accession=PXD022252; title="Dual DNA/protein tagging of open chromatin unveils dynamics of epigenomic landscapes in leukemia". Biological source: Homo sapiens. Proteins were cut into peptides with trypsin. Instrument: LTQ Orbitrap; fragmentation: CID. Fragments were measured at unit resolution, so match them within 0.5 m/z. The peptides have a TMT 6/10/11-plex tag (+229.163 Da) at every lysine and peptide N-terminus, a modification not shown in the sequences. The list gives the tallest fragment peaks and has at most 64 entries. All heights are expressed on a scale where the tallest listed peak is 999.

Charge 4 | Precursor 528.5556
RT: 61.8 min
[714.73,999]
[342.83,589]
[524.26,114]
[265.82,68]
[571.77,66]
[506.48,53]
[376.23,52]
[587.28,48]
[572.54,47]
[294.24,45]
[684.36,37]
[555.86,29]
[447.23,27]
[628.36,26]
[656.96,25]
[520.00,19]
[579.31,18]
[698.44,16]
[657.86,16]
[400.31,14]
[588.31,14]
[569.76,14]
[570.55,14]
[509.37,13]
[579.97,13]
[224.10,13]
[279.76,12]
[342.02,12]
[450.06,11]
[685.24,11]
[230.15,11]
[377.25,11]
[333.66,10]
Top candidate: RGDINLLMLGDPGT[Dehydrated]AK
Match probability: 0.90
Modifications: dehydration on T14 | Mass error: -2.0 ppm | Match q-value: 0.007 | Protein: DNA replication licensing factor MCM5 (MCM5, P33992) | Location: 372-387 | Protein's organism: Homo sapiens | Precursor neutral mass: 2110.193 Da
Ions assigned:
| m/z | ion |
|---|---|
| 714.73 | b11 2+ |
| 342.83 | y5 2+ |
| 524.26 | parent-H2O 4+ |
| 265.82 | y3 2+ |
| 571.77 | b8 2+ |
| 506.48 | b7 2+ |
| 376.23 | y1 |
| 587.28 | y4 |
| 294.24 | y4 2+ |
| 684.36 | y5 |
| 447.23 | y2 |
| 628.36 | b9 2+ |
| 656.96 | b10 2+ |
| 588.31 | y4 13C |
| 685.24 | y5 13C |
| 377.25 | y1 13C |